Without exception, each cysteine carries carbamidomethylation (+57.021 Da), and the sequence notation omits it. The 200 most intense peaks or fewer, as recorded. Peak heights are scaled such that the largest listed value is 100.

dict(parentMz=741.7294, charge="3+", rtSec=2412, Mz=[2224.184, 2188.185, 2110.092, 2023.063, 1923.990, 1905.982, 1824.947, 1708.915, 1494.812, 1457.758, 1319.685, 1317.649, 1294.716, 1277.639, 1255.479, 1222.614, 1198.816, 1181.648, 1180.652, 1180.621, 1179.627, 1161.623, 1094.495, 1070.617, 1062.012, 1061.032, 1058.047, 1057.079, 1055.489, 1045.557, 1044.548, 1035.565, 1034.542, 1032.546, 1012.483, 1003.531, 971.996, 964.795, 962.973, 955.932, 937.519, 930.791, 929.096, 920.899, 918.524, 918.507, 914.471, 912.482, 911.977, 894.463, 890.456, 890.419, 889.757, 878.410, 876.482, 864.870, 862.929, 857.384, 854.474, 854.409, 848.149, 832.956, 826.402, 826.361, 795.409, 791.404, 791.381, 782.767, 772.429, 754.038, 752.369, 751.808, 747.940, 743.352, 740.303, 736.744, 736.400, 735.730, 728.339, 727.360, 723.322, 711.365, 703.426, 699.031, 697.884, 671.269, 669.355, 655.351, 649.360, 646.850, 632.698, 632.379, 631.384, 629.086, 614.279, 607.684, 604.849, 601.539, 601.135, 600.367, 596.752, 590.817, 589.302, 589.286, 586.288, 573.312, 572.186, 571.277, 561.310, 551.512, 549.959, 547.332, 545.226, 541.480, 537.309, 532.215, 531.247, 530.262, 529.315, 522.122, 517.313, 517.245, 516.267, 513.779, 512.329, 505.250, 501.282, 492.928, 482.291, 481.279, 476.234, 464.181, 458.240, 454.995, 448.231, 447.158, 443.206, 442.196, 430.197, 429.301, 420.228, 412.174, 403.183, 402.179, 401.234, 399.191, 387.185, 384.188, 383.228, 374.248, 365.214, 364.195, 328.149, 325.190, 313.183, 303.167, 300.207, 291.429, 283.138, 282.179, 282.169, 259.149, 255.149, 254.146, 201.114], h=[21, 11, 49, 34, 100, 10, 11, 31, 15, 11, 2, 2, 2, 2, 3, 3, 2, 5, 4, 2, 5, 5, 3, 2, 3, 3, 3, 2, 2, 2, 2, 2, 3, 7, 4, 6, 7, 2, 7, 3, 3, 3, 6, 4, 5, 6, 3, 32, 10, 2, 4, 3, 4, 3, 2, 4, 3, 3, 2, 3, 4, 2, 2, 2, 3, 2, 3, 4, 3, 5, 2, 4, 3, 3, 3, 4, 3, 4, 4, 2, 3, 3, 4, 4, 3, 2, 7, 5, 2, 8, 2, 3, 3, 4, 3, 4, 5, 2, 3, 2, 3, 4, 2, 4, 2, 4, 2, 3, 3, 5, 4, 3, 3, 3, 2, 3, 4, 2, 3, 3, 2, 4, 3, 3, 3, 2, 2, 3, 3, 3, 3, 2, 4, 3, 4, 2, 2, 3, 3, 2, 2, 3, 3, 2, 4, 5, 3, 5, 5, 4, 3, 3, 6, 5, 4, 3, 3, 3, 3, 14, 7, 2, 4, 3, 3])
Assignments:
ion	m/z
y5	547.33
y6 +R	703.43
y9 +GTG	918.52
y10 +N	1032.55
y11 +F	1179.63
y12^2 +L	646.85
y14 +TT	1494.81
y17^2 +GGV	854.47
y18^2 +D	911.98
y19 +T	1923.99
y20 +V	2023.06
y21 +S	2110.09
b4	401.23
b5 +D	516.27
b11	1044.55
y11-18	1161.62
y19-18	1905.98
y20-17^2	1003.53
b3-18	282.18
b4-18	383.23
b8-18	711.37
p-18^3	735.73
int SVTD	403.18
b11+i	1045.56
y11+i	1180.62
Top candidate: LSVTDGGVTTLFNGTGRPGVFK
How sure: very high, 99%
Elemental formula: C99H159N27O31
Calculated monoisotopic mass: 2222.1695 Da
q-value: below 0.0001
From protein: Penicillin-binding protein (CCNA_02190, A0A0H3CA22)
Residues: 509-530

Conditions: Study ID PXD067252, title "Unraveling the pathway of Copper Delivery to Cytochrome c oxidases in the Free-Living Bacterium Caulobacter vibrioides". In terms of species, the sample is from Caulobacter vibrioides NA1000. Sample conditions: strain: NA1000; material: whole cells. The protease used was trypsin. The peptides were measured on timsTOF Pro.